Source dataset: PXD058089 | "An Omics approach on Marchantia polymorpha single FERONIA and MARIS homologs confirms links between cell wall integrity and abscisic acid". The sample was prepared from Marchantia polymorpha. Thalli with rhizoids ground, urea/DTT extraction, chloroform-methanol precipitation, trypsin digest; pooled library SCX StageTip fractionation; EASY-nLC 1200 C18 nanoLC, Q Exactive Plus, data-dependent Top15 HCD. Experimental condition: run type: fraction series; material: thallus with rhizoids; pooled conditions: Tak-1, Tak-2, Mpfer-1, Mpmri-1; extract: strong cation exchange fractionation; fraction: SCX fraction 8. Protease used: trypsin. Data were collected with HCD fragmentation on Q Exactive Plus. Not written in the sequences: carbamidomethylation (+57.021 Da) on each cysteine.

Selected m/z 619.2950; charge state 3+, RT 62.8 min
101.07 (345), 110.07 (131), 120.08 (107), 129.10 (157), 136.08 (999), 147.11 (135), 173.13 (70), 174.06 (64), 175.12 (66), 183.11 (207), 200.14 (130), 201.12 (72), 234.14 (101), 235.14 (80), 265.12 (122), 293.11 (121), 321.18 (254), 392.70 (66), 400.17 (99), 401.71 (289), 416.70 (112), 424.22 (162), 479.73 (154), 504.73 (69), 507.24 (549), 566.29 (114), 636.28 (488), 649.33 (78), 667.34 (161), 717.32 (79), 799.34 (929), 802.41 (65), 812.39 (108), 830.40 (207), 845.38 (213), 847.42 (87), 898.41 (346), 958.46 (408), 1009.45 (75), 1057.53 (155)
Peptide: ISLHDTYQVYEGESSK - 99%
Modified residues: none; Chemical formula: C81H122N20O30; Monoisotopic mass: 1854.8636 Da; Backbone bonds with an ion: 11 of 15; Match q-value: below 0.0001; Neutral mass: 1854.863 Da; Order taken from the database: I1-S2, L3-D5, G12-E13
Peak labels:
101.07,immonium Q
110.07,immonium H
129.10,y1-H2O
136.08,immonium Y
147.11,y1
173.13,a2
183.11,b2-H2O
201.12,b2
234.14,y2
265.12,internal TY
293.11,internal YE
321.18,y3
400.17,y7++
479.73,b8++
504.73,y9-H2O++
507.24,y5
566.29,b5
636.28,y6
649.33,b6-H2O
667.34,b6
799.34,y7
802.41,a7
812.39,b7-H2O
830.40,b7
898.41,y8
958.46,b8
1009.45,y9-NH3
1057.53,b9